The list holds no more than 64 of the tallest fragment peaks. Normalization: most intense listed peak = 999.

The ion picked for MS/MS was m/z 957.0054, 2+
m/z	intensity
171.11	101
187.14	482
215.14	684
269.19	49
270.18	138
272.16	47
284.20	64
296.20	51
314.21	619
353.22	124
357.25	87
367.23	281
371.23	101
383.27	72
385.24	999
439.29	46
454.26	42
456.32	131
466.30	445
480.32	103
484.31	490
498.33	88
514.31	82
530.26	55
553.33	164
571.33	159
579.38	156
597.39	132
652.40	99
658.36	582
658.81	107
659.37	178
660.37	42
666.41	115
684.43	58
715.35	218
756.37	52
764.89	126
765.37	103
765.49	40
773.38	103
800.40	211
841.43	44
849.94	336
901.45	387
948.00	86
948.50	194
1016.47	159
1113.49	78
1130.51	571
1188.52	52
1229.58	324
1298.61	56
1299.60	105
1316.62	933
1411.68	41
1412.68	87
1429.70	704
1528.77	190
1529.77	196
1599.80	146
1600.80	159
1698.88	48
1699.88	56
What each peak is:
514.31	y4
571.33	y5
658.36	y6
773.38	y7
901.45	y8
1016.47	y9
1130.51	y10
1229.58	y11
1316.62	y12
658.81	y12^2+
1429.70	y13
715.35	y13^2+
1528.77	y14
764.89	y14^2+
1599.80	y15
800.40	y15^2+
1698.88	y16
849.94	y16^2+
215.14	b2
314.21	b3
385.24	b4
484.31	b5
597.39	b6
684.43	b7
1113.49	y10-17
1298.61	y12-18
1299.60	y12-17
1411.68	y13-18
1412.68	y13-17
841.43	y16-17^2+
296.20	b3-18
367.23	b4-18
466.30	b5-18
579.38	b6-18
666.41	b7-18
765.49	b8-18
187.14	a2
357.25	a4
456.32	a5
948.00	precursor-18^2+
948.50	precursor-17^2+
171.11	internal-VA
270.18	internal-VAV
284.20	internal-IVA
371.23	internal-AVLS
383.27	internal-IVAV
1529.77	y14 isotope
1600.80	y15 isotope
1699.88	y16 isotope
Best candidate: TIVAVLSVNDQDSGPNRK
Estimated probability: 0.99
Modified residues: none | Chemical formula: C80H137N25O29 | Source protein: Protocadherin alpha-C2 (PCDHAC2, Q9Y5I4) | Protein's organism: Homo sapiens | Order not shown by the fragments: T1-I2, P15-K18

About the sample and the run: This sample is of Homo sapiens origin. Fragment ions were generated by HCD.